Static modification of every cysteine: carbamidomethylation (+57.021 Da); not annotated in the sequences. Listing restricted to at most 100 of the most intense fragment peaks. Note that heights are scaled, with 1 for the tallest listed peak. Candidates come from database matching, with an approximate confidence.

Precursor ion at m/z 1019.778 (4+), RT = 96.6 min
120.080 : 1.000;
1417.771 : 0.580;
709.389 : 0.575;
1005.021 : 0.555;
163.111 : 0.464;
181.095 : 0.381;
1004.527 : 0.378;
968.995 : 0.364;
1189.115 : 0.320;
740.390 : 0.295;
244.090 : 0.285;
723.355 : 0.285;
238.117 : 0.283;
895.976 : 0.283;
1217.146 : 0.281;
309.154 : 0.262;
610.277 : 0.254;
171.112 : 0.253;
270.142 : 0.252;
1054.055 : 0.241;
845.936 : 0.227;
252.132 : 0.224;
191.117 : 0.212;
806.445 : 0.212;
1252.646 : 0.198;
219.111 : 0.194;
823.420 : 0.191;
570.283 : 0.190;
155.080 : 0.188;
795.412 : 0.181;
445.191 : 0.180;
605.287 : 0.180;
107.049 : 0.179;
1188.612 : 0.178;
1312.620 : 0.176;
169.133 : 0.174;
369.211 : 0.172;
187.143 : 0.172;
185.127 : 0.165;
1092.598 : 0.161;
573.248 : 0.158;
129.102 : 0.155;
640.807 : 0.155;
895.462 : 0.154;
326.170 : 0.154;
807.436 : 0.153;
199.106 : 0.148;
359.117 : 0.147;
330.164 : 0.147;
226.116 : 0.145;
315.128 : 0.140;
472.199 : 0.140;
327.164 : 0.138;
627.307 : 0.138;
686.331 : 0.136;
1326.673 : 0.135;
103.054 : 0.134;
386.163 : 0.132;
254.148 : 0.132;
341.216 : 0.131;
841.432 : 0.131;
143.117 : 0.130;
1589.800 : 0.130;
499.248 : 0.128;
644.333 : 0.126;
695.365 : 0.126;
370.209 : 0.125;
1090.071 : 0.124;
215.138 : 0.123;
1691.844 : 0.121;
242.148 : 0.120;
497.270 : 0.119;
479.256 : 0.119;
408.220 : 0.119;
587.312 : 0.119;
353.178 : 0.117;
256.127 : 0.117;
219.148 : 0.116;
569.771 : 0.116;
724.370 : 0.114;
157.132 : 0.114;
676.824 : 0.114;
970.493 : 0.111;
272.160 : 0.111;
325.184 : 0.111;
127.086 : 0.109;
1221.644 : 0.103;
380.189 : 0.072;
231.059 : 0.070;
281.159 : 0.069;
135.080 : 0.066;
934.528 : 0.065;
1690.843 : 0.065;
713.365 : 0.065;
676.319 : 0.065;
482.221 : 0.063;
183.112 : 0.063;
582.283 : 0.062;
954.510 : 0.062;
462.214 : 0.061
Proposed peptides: {"IAANEAGITLDDQLFAGPTAVAFVTGDPVESAKGLRDFAK": "99%"}
Modifications: none
Chemical formula: C182H287N47O59
Backbone bonds with an ion: 24 of 39
Species: Streptomyces coelicolor
Measured neutral mass: 4075.083 Da
Order not shown by the fragments: I1-A2, A3-N4, D11-Q13, L14-F15, P18-A20, G26-D27, P28-V29, S31-A32, G34-D37, F38-K40
Assignments:
immonium F	120.080
int GP-CO	127.086
y1-H2O+	129.102
int GI-CO	143.117
int GP	155.080
a2+	157.132
int GI	171.112
int PT-H2O	181.095
y3++	183.112
b2+	185.127
int IT-CO	187.143
int FA-CO	191.117
int PT	199.106
int IT	215.138
int FA	219.111
int AGP	226.116
int DD	231.059
int GPT-H2O	238.117
int QL	242.148
int NE	244.090
int PTA-H2O	252.132
int GIT-H2O	254.148
int GPT	256.127
int PTA	270.142
int GIT	272.160
int ANE	315.128
int PVE	326.170
int AGPT	327.164
int TLD	330.164
b4-NH3+	353.178
int DDQ	359.117
int PTAV	369.211
b4+	370.209
int AANE	386.163
int TLDD	445.191
int LDDQ	472.199
b5-NH3+	482.221
b5+	499.248
b6+	570.283
int PTAVAF	587.312
b7-NH3+	610.277
b7+	627.307
y13++	709.389
b8-NH3+	723.355
b8+	740.390
y15++	795.412
y7+	806.445
b9-H2O+	823.420
b9+	841.432
y16++	845.936
y17++	895.462
y8+	934.528
b10+	954.510
y18++	968.995
y19++	1004.527
y19++ isotope	1005.021
y20++	1054.055
y10+	1092.598
y23++	1188.612
y23++ isotope	1189.115
y24++	1217.146
y11+	1221.644
y25++	1252.646
b13+	1312.620
y13+	1417.771
y15+	1589.800
y16+	1690.843
y16+ isotope	1691.844

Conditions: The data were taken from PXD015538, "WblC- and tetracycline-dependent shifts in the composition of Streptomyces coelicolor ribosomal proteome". Organism: Streptomyces coelicolor A3(2). Sample details: strain: A3(2); material: 70S ribosome fraction; genotype: wblC deletion mutant; treatment: tetracycline; dose: 0.25 µg/ml; time: 2 h. The protease used was trypsin. The spectra come from Q Exactive, and fragmentation was by HCD.